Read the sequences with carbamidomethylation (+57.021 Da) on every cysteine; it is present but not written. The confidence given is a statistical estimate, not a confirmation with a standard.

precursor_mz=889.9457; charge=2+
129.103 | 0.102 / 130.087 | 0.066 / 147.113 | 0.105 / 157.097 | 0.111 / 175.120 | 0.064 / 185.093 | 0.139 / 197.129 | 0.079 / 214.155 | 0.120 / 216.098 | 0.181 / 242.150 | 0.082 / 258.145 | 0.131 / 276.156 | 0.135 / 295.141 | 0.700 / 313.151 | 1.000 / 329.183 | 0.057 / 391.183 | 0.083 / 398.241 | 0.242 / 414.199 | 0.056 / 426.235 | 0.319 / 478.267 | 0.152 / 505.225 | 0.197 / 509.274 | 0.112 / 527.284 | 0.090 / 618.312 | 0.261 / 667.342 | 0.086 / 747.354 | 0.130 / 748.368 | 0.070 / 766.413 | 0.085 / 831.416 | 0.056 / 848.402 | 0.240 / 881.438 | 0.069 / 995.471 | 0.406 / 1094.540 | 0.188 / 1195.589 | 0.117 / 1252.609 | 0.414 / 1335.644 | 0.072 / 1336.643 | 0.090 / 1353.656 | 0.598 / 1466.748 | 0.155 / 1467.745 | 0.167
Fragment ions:
b3+: 313.15
b3-H2O+: 295.14
y12+: 1353.66
y11+: 1252.61
y8+: 995.47
b4+: 426.24
y5+: 618.31
a4+: 398.24
y7+: 848.40
y4+: 505.23
y9+: 1094.54
int. SQ: 216.10
y13+ isotope: 1467.75
y13+: 1466.75
b2+: 185.09
y2+: 276.16
y2-H2O+: 258.15
y6+: 747.35
int. QI-CO: 214.16
y10+: 1195.59
b5-H2O+: 509.27
a2+: 157.10
y1+: 147.11
y1-H2O+: 129.10
b5+: 527.28
y12-H2O+ isotope: 1336.64
b7-H2O+: 667.34
b8-H2O+: 766.41
y3+: 391.18
int. QI: 242.15
y12-H2O+: 1335.64
p-NH3++: 881.44
y1-NH3+: 130.09
int. SQI: 329.18
First choice: PSQITGTVFTELNDEK (99%)
Mods: none; Elemental formula: C77H123N19O29; Calculated mass: 1777.8734 Da; Intensity explained: 94%; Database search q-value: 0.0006; Source protein: Formin-like protein 1 (FMNL1, O95466); Organism: Homo sapiens; Precursor neutral mass: 1777.877 Da; Residues whose order the peaks leave open: P1-S2

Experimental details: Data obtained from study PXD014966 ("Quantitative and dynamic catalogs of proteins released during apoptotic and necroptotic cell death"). Organism(s): Homo sapiens. Sample details: time: 7 h; method: label-free. Digested with trypsin. MS2 fragmentation method: HCD.